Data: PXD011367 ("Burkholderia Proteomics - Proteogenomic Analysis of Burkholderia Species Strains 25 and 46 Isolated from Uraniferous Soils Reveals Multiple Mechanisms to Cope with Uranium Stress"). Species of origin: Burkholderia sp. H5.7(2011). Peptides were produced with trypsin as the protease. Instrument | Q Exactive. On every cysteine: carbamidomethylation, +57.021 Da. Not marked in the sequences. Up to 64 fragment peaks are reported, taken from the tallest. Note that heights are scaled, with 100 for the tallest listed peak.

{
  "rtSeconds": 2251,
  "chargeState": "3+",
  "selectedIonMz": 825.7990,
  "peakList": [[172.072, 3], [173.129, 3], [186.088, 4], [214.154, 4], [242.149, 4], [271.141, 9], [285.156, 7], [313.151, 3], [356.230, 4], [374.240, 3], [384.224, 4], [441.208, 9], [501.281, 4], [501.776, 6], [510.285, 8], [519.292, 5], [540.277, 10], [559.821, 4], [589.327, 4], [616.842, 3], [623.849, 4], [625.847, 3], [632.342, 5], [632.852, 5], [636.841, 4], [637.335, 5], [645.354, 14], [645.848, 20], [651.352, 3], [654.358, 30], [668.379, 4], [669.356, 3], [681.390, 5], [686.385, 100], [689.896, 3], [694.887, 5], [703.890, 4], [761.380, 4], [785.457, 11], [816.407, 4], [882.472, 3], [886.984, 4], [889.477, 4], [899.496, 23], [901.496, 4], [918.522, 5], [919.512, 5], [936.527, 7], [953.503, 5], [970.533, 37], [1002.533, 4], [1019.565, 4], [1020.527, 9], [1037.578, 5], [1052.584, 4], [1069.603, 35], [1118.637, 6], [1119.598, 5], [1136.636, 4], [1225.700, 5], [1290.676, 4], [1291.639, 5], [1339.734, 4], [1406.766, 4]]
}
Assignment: [Carbamyl]-QLVSHKSITVNGVVANVPSQQVK
P(correct): 65%
Alternatives: QLVSHK[Carbamyl]SITVNGVVANVPSQQVK (25%)
Assignments (top candidate): {"172.072": "b1", "186.088": "internal AN", "271.141": "internal VNG", "285.156": "b2", "313.151": "internal PSQ", "356.230": "a3", "374.240": "y3", "384.224": "b3", "441.208": "internal PSQQ", "510.285": "b9-H2O^2", "519.292": "b9^2", "540.277": "internal PSQQV", "559.821": "b10-H2O^2", "589.327": "y5", "616.842": "b11-H2O^2", "625.847": "b11^2", "645.354": "b12-H2O^2", "645.848": "b12-NH3^2", "654.358": "b12^2", "668.379": "y6-H2O", "669.356": "y6-NH3", "686.385": "y6", "694.887": "b13-H2O^2", "703.890": "b13^2", "785.457": "y7", "882.472": "y8-NH3", "886.984": "b17-NH3^2", "899.496": "y8", "918.522": "b8-H2O", "936.527": "b8", "953.503": "y9-NH3", "970.533": "y9", "1019.565": "b9-H2O", "1037.578": "b9", "1052.584": "y10-NH3", "1069.603": "y10", "1118.637": "b10-H2O", "1136.636": "b10", "1225.700": "y12", "1290.676": "b12-NH3", "1339.734": "y13", "1406.766": "b13"}